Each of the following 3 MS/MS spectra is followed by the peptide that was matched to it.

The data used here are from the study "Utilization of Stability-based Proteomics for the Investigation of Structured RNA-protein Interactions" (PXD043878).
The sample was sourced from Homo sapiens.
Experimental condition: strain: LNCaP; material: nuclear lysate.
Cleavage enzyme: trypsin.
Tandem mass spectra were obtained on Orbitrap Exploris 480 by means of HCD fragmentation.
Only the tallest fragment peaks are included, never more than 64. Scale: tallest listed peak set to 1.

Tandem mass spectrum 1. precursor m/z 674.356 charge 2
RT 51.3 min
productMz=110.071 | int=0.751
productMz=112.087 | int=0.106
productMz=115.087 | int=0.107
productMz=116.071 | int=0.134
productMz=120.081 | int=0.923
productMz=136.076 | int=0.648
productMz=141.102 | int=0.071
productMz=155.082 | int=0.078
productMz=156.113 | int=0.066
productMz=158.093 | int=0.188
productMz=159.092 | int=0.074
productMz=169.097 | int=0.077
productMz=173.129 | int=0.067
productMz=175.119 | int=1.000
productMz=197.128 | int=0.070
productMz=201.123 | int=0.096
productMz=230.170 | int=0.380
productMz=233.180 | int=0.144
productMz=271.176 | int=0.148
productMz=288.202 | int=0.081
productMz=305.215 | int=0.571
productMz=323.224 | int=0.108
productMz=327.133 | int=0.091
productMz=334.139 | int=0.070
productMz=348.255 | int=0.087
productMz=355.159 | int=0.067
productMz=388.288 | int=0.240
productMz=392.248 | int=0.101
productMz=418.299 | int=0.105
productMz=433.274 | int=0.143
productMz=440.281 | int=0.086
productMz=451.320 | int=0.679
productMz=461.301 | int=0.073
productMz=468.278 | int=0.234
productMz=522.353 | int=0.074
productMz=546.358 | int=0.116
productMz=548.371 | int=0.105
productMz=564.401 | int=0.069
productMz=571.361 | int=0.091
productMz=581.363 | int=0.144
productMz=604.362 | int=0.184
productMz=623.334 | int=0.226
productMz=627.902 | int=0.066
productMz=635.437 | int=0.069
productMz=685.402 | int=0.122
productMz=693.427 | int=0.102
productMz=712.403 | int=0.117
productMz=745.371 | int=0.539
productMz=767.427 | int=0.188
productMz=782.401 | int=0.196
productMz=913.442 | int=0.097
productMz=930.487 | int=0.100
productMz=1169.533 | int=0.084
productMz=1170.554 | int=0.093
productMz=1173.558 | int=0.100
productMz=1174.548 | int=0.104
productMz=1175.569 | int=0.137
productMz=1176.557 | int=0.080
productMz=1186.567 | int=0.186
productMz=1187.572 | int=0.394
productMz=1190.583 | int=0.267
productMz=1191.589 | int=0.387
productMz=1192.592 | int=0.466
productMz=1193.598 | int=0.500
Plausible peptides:
1. [TMTpro]-SGFEGMFIR (99%)
Formula: C55[13C]7H95N13[15N]2O16S
Fragment matches:
productMz=110.071 | int=0.751 | ann=?
productMz=112.087 | int=0.106 | ann=R-NH3 immonium
productMz=115.087 | int=0.107 | ann=?
productMz=116.071 | int=0.134 | ann=?
productMz=120.081 | int=0.923 | ann=F immonium
productMz=136.076 | int=0.648 | ann=?
productMz=141.102 | int=0.071 | ann=?
productMz=155.082 | int=0.078 | ann=?
productMz=156.113 | int=0.066 | ann=?
productMz=158.093 | int=0.188 | ann=y1-NH3
productMz=159.092 | int=0.074 | ann=?
productMz=169.097 | int=0.077 | ann=?
productMz=173.129 | int=0.067 | ann=?
productMz=175.119 | int=1.000 | ann=y1
productMz=197.128 | int=0.070 | ann=?
productMz=201.123 | int=0.096 | ann=?
productMz=230.170 | int=0.380 | ann=?
productMz=233.180 | int=0.144 | ann=?
productMz=271.176 | int=0.148 | ann=y2-NH3
productMz=288.202 | int=0.081 | ann=y2
productMz=305.215 | int=0.571 | ann=intact tag
productMz=323.224 | int=0.108 | ann=?
productMz=327.133 | int=0.091 | ann=?
productMz=334.139 | int=0.070 | ann=internal GFE
productMz=348.255 | int=0.087 | ann=?
productMz=355.159 | int=0.067 | ann=?
productMz=388.288 | int=0.240 | ann=?
productMz=392.248 | int=0.101 | ann=b1
productMz=418.299 | int=0.105 | ann=?
productMz=433.274 | int=0.143 | ann=?
productMz=440.281 | int=0.086 | ann=?
productMz=451.320 | int=0.679 | ann=?
productMz=461.301 | int=0.073 | ann=?
productMz=468.278 | int=0.234 | ann=?
productMz=522.353 | int=0.074 | ann=?
productMz=546.358 | int=0.116 | ann=?
productMz=548.371 | int=0.105 | ann=?
productMz=564.401 | int=0.069 | ann=?
productMz=571.361 | int=0.091 | ann=?
productMz=581.363 | int=0.144 | ann=?
productMz=604.362 | int=0.184 | ann=?
productMz=623.334 | int=0.226 | ann=y5
productMz=627.902 | int=0.066 | ann=?
productMz=635.437 | int=0.069 | ann=?
productMz=685.402 | int=0.122 | ann=?
productMz=693.427 | int=0.102 | ann=?
productMz=712.403 | int=0.117 | ann=?
productMz=745.371 | int=0.539 | ann=?
productMz=767.427 | int=0.188 | ann=?
productMz=782.401 | int=0.196 | ann=b5
productMz=913.442 | int=0.097 | ann=b6
productMz=930.487 | int=0.100 | ann=?
productMz=1169.533 | int=0.084 | ann=?
productMz=1170.554 | int=0.093 | ann=?
productMz=1173.558 | int=0.100 | ann=?
productMz=1174.548 | int=0.104 | ann=?
productMz=1175.569 | int=0.137 | ann=?
productMz=1176.557 | int=0.080 | ann=?
productMz=1186.567 | int=0.186 | ann=?
productMz=1187.572 | int=0.394 | ann=?
productMz=1190.583 | int=0.267 | ann=?
productMz=1191.589 | int=0.387 | ann=?
productMz=1192.592 | int=0.466 | ann=?
productMz=1193.598 | int=0.500 | ann=?

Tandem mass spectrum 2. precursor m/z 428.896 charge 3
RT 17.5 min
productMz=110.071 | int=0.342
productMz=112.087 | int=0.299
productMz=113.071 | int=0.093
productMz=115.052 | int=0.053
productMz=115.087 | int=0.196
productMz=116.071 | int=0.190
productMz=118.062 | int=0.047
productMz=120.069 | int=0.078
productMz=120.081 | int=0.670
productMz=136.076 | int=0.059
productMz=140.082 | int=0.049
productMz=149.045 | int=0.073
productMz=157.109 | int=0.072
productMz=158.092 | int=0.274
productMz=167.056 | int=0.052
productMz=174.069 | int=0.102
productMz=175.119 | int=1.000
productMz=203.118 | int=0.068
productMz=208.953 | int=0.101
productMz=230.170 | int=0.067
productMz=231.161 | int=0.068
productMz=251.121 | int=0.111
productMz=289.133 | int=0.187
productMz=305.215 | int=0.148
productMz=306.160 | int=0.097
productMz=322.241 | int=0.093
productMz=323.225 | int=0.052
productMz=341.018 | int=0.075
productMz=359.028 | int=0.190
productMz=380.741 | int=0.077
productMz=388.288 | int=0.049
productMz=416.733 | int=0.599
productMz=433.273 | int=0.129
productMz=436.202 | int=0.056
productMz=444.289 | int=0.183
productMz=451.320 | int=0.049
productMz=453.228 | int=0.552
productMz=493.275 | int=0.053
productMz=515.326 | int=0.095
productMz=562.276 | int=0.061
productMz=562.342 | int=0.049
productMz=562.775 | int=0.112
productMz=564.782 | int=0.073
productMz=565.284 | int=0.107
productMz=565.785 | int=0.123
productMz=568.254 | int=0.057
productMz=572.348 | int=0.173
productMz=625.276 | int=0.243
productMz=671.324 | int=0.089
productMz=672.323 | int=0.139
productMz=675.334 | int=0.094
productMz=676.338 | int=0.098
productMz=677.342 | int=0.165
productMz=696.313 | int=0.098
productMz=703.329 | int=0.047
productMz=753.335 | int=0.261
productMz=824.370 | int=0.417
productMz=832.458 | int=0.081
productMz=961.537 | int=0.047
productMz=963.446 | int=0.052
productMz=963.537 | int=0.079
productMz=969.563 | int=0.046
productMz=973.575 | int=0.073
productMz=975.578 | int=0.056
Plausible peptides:
1. [TMTpro]-RAGAGDFMR (99%)
Formula: C48[13C]7H90N16[15N]2O15S
Fragment matches:
productMz=110.071 | int=0.342 | ann=?
productMz=112.087 | int=0.299 | ann=R-NH3 immonium
productMz=113.071 | int=0.093 | ann=?
productMz=115.052 | int=0.053 | ann=?
productMz=115.087 | int=0.196 | ann=?
productMz=116.071 | int=0.190 | ann=?
productMz=118.062 | int=0.047 | ann=?
productMz=120.069 | int=0.078 | ann=?
productMz=120.081 | int=0.670 | ann=F immonium
productMz=136.076 | int=0.059 | ann=?
productMz=140.082 | int=0.049 | ann=?
productMz=149.045 | int=0.073 | ann=?
productMz=157.109 | int=0.072 | ann=y1-H2O
productMz=158.092 | int=0.274 | ann=y1-NH3
productMz=167.056 | int=0.052 | ann=?
productMz=174.069 | int=0.102 | ann=?
productMz=175.119 | int=1.000 | ann=y1
productMz=203.118 | int=0.068 | ann=?
productMz=208.953 | int=0.101 | ann=?
productMz=230.170 | int=0.067 | ann=?
productMz=231.161 | int=0.068 | ann=b1++
productMz=251.121 | int=0.111 | ann=?
productMz=289.133 | int=0.187 | ann=y2-NH3
productMz=305.215 | int=0.148 | ann=intact tag
productMz=306.160 | int=0.097 | ann=y2
productMz=322.241 | int=0.093 | ann=?
productMz=323.225 | int=0.052 | ann=?
productMz=341.018 | int=0.075 | ann=?
productMz=359.028 | int=0.190 | ann=?
productMz=380.741 | int=0.077 | ann=?
productMz=388.288 | int=0.049 | ann=?
productMz=416.733 | int=0.599 | ann=b6++
productMz=433.273 | int=0.129 | ann=?
productMz=436.202 | int=0.056 | ann=y3-NH3
productMz=444.289 | int=0.183 | ann=?
productMz=451.320 | int=0.049 | ann=?
productMz=453.228 | int=0.552 | ann=y3
productMz=493.275 | int=0.053 | ann=?
productMz=515.326 | int=0.095 | ann=b2-NH3
productMz=562.276 | int=0.061 | ann=?
productMz=562.342 | int=0.049 | ann=?
productMz=562.775 | int=0.112 | ann=?
productMz=564.782 | int=0.073 | ann=?
productMz=565.284 | int=0.107 | ann=?
productMz=565.785 | int=0.123 | ann=?
productMz=568.254 | int=0.057 | ann=y4
productMz=572.348 | int=0.173 | ann=b3-NH3
productMz=625.276 | int=0.243 | ann=y5
productMz=671.324 | int=0.089 | ann=?
productMz=672.323 | int=0.139 | ann=?
productMz=675.334 | int=0.094 | ann=?
productMz=676.338 | int=0.098 | ann=?
productMz=677.342 | int=0.165 | ann=?
productMz=696.313 | int=0.098 | ann=y6
productMz=703.329 | int=0.047 | ann=?
productMz=753.335 | int=0.261 | ann=y7
productMz=824.370 | int=0.417 | ann=y8
productMz=832.458 | int=0.081 | ann=b6
productMz=961.537 | int=0.047 | ann=?
productMz=963.446 | int=0.052 | ann=?
productMz=963.537 | int=0.079 | ann=?
productMz=969.563 | int=0.046 | ann=?
productMz=973.575 | int=0.073 | ann=?
productMz=975.578 | int=0.056 | ann=?

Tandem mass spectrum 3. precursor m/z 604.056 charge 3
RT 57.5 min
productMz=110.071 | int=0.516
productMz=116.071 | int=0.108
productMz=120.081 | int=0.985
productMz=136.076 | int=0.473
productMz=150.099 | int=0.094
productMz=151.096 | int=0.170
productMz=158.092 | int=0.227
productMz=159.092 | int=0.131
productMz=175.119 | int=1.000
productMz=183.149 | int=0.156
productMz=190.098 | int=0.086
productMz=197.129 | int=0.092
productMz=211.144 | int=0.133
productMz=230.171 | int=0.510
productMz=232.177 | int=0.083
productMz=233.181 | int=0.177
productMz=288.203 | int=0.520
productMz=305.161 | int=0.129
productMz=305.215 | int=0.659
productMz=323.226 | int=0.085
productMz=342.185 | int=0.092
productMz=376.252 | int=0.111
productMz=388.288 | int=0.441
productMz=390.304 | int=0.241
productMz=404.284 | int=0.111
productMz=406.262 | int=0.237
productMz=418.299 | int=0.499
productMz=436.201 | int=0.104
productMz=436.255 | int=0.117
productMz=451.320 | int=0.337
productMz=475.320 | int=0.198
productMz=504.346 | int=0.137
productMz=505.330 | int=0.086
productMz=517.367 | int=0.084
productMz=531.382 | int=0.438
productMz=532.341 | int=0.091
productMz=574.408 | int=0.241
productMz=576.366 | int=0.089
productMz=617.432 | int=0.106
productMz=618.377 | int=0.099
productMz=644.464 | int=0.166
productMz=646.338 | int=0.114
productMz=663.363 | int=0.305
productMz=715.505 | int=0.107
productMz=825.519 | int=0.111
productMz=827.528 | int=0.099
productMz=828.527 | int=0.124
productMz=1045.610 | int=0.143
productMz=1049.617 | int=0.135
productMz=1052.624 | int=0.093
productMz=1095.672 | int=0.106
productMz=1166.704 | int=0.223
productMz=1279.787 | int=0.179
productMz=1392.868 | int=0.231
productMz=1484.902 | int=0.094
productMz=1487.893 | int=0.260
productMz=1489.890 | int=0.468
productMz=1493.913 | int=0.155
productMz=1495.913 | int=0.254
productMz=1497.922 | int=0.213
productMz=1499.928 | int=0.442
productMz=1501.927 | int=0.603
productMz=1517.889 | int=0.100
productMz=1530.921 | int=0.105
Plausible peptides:
1. [TMTpro]-ILIAK[TMTpro]PIMFR (99%)
Formula: C74[13C]14H150N16[15N]4O17S
Fragment matches:
productMz=110.071 | int=0.516 | ann=?
productMz=116.071 | int=0.108 | ann=?
productMz=120.081 | int=0.985 | ann=F immonium
productMz=136.076 | int=0.473 | ann=?
productMz=150.099 | int=0.094 | ann=?
productMz=151.096 | int=0.170 | ann=?
productMz=158.092 | int=0.227 | ann=y1-NH3
productMz=159.092 | int=0.131 | ann=?
productMz=175.119 | int=1.000 | ann=y1
productMz=183.149 | int=0.156 | ann=?
productMz=190.098 | int=0.086 | ann=?
productMz=197.129 | int=0.092 | ann=?
productMz=211.144 | int=0.133 | ann=?
productMz=230.171 | int=0.510 | ann=?
productMz=232.177 | int=0.083 | ann=?
productMz=233.181 | int=0.177 | ann=?
productMz=288.203 | int=0.520 | ann=?
productMz=305.161 | int=0.129 | ann=y2-NH3
productMz=305.215 | int=0.659 | ann=intact tag
productMz=323.226 | int=0.085 | ann=?
productMz=342.185 | int=0.092 | ann=internal PIM
productMz=376.252 | int=0.111 | ann=?
productMz=388.288 | int=0.441 | ann=?
productMz=390.304 | int=0.241 | ann=a1
productMz=404.284 | int=0.111 | ann=?
productMz=406.262 | int=0.237 | ann=?
productMz=418.299 | int=0.499 | ann=b1
productMz=436.201 | int=0.104 | ann=y3-NH3
productMz=436.255 | int=0.117 | ann=?
productMz=451.320 | int=0.337 | ann=?
productMz=475.320 | int=0.198 | ann=?
productMz=504.346 | int=0.137 | ann=?
productMz=505.330 | int=0.086 | ann=?
productMz=517.367 | int=0.084 | ann=?
productMz=531.382 | int=0.438 | ann=b2
productMz=532.341 | int=0.091 | ann=?
productMz=574.408 | int=0.241 | ann=b5++
productMz=576.366 | int=0.089 | ann=?
productMz=617.432 | int=0.106 | ann=internal IAK[TMTpro]
productMz=618.377 | int=0.099 | ann=?
productMz=644.464 | int=0.166 | ann=b3
productMz=646.338 | int=0.114 | ann=y5-NH3
productMz=663.363 | int=0.305 | ann=y5
productMz=715.505 | int=0.107 | ann=b4
productMz=825.519 | int=0.111 | ann=?
productMz=827.528 | int=0.099 | ann=?
productMz=828.527 | int=0.124 | ann=?
productMz=1045.610 | int=0.143 | ann=?
productMz=1049.617 | int=0.135 | ann=?
productMz=1052.624 | int=0.093 | ann=?
productMz=1095.672 | int=0.106 | ann=y6
productMz=1166.704 | int=0.223 | ann=y7
productMz=1279.787 | int=0.179 | ann=y8
productMz=1392.868 | int=0.231 | ann=y9
productMz=1484.902 | int=0.094 | ann=?
productMz=1487.893 | int=0.260 | ann=?
productMz=1489.890 | int=0.468 | ann=?
productMz=1493.913 | int=0.155 | ann=?
productMz=1495.913 | int=0.254 | ann=?
productMz=1497.922 | int=0.213 | ann=?
productMz=1499.928 | int=0.442 | ann=?
productMz=1501.927 | int=0.603 | ann=?
productMz=1517.889 | int=0.100 | ann=?
productMz=1530.921 | int=0.105 | ann=?